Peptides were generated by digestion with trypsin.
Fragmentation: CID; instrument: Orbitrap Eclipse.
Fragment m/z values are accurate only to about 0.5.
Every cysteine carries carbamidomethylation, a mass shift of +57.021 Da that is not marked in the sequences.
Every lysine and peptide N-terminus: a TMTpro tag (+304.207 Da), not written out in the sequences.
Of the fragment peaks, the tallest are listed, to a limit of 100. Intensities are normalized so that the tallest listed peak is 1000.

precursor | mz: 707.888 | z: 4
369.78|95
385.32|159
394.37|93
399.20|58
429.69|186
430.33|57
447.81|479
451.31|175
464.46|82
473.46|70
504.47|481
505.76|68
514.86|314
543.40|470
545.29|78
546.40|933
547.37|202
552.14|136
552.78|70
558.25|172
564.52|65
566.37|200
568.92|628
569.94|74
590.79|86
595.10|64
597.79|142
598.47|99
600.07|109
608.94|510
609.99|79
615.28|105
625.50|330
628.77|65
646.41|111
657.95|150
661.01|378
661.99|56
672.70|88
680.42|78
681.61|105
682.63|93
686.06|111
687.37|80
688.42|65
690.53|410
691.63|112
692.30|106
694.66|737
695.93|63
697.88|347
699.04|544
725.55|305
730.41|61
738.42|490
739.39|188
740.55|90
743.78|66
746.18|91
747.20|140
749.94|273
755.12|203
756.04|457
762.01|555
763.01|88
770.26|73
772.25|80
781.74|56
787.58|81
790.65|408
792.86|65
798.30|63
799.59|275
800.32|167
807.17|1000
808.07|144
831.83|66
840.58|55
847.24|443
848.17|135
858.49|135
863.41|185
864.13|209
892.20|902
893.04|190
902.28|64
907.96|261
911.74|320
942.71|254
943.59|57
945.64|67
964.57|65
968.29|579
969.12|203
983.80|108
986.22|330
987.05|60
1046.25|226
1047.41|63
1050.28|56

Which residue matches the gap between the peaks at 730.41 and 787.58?
That is a gap of 57.17, so it matches glycine (G) (residue mass 57.02).

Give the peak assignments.
451.31  y1 +K
566.37  y2 +D
738.42  y4 +DG
504.47  y6^2+ +LR
568.92  y7^2+ +E
661.01  y9^2+ +AL
725.55  y10^2+ +E
807.17  y11^2+ +Y
863.41  y12^2+ +I
892.20  y13^2+ +G
942.71  y14^2+ +T
986.22  y15^2+ +S
1050.28  y17^2+ +GA
762.01  y19^3+ +PS
546.40  b3 +AAV
730.41  b5 +PS
787.58  b6 +G
858.49  b7 +A
945.64  b8 +S
608.94  b11^2+ +TGI
690.53  b12^2+ +Y
755.12  b13^2+ +E
790.65  b14^2+ +A
847.24  b15^2+ +L
911.74  b16^2+ +E
968.29  b17^2+ +L
1046.25  b18^2+ +R
840.58  b7-H2O
625.50  y8^2+ or b4-H2O
681.61  b12-H2O^2+ or y16^3+
547.37  b3 M+1
739.39  y4 M+1

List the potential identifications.
AAVPSGASTGIYEALELRDGDK
Confidence: 99%